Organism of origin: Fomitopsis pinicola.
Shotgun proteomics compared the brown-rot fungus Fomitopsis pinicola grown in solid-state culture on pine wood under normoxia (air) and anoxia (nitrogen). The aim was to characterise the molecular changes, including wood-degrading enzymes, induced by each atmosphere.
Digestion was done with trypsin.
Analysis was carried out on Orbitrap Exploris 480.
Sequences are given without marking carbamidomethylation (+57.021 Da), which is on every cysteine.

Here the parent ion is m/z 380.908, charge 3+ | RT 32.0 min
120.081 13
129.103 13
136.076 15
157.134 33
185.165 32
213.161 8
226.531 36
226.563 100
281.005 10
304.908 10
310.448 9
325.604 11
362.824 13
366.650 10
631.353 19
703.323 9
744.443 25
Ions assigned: {"y1-H2O": 129.10, "a2": 157.13, "y5": 631.35, "y6": 744.44}
Candidate sequences:
1) ALLVIEQARK, probability 60%